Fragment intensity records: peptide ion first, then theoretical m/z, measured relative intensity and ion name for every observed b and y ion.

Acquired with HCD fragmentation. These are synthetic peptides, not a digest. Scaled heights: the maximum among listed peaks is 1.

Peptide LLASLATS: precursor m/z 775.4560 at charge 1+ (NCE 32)
[
207.098,0.24 [y2]
227.175,0.94 [b2]
278.135,0.09 [y3]
298.213,0.63 [b3]
385.245,1.00 [b4]
391.219,0.03 [y4]
478.251,0.04 [y5]
498.329,0.31 [b5]
549.288,0.03 [y6]
569.366,0.16 [b6]
662.372,0.03 [y7]
670.413,0.07 [b7]
]

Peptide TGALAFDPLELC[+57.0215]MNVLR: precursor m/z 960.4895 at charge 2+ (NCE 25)
[
159.076,0.02 [b2]
175.119,0.05 [y1]
230.114,0.23 [b3]
288.203,0.06 [y2]
343.198,0.19 [b4]
387.271,0.03 [y3]
414.235,0.39 [b5]
501.314,0.05 [y4]
561.303,0.22 [b6]
622.828,0.09 [y10++]
632.355,0.05 [y5]
676.330,0.49 [b7]
680.342,0.02 [y11++]
753.876,0.03 [y12++]
789.394,0.05 [y13++]
792.385,0.19 [y6]
845.936,0.11 [y14++]
881.455,0.03 [y15++]
886.467,0.05 [b9]
905.470,0.19 [y7]
1015.509,0.08 [b10]
1034.512,0.12 [y8]
1128.594,0.05 [b11]
1147.596,0.04 [y9]
1244.649,1.00 [y10]
1288.624,0.02 [b12]
1359.676,0.47 [y11]
1506.744,0.34 [y12]
1577.781,0.13 [y13]
]

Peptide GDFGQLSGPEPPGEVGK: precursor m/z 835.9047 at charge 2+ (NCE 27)
[
147.113,0.02 [y1]
204.134,0.16 [y2]
303.203,0.09 [y3]
320.124,0.05 [b3]
377.146,0.06 [b4]
432.245,0.02 [y4]
489.267,0.03 [y5]
505.204,0.13 [b5]
583.806,0.02 [y12++]
586.320,0.11 [y6]
618.288,0.18 [b6]
647.836,0.02 [y13++]
676.346,0.02 [y14++]
683.372,1.00 [y7]
705.320,0.11 [b7]
749.880,0.03 [y15++]
762.342,0.06 [b8]
812.415,0.02 [y8]
909.468,0.28 [y9]
966.489,0.50 [y10]
988.437,0.10 [b10]
1053.521,0.69 [y11]
1085.490,0.01 [b11]
1166.605,0.28 [y12]
1294.664,0.02 [y13]
1351.685,0.03 [y14]
1368.607,0.02 [b14]
1467.675,0.03 [b15]
]

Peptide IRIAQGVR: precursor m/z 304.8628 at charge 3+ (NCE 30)
[
175.119,1.00 [y1]
227.660,0.02 [b4++]
270.192,0.35 [b2]
274.187,0.04 [y2]
331.209,0.33 [y3]
383.277,0.13 [b3]
400.248,0.10 [y7++]
454.314,0.15 [b4]
459.267,0.08 [y4]
530.305,0.03 [y5]
]

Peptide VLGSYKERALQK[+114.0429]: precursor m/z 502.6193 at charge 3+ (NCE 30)
[
213.160,0.23 [b2]
261.156,0.12 [y1]
270.181,0.02 [b3]
389.214,0.01 [y2]
493.791,0.04 [y7++]
559.322,0.02 [b10++]
575.322,0.03 [y8++]
618.838,1.00 [y9++]
623.351,0.10 [b11++]
647.349,0.81 [y10++]
703.891,0.35 [y11++]
729.437,0.02 [y5]
858.479,0.04 [y6]
986.574,0.02 [y7]
1117.636,0.02 [b10]
]

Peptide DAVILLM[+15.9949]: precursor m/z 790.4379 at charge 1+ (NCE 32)
[
166.053,0.41 [y1]
187.071,0.13 [b2]
279.137,0.43 [y2]
286.140,1.00 [b3]
392.221,0.16 [y3]
399.224,0.78 [b4]
505.305,0.05 [y4]
512.308,0.22 [b5]
625.392,0.01 [b6]
]

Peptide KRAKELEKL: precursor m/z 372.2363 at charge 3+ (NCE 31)
[
132.102,1.00 [y1]
178.624,0.03 [b3++]
242.671,0.09 [b4++]
251.665,0.03 [y4++]
260.197,0.66 [y2]
285.203,0.09 [b2]
307.193,0.28 [b5++]
356.240,0.62 [b3]
363.735,0.28 [b6++]
389.239,0.41 [y3]
428.256,0.75 [b7++]
484.335,0.16 [b4]
492.303,0.72 [b8++]
493.803,0.19 [y8++]
502.324,0.50 [y4]
613.378,0.34 [b5]
631.366,0.12 [y5]
726.462,0.16 [b6]
855.505,0.56 [b7]
]

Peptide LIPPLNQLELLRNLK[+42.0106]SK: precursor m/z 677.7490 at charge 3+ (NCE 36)
[
147.113,0.10 [y1]
227.175,0.12 [b2]
234.145,0.21 [y2]
404.250,0.10 [y3]
507.327,0.09 [y8++]
571.848,0.05 [y9++]
628.390,0.09 [y10++]
631.377,0.07 [y5]
692.420,0.07 [y11++]
749.441,0.53 [y12++]
787.478,0.07 [y6]
805.983,0.40 [y13++]
854.509,0.83 [y14++]
900.562,0.07 [y7]
903.036,1.00 [y15++]
1013.647,0.07 [y8]
1142.689,0.14 [y9]
1255.773,0.10 [y10]
1383.832,0.02 [y11]
1497.875,0.05 [y12]
1610.959,0.02 [y13]
]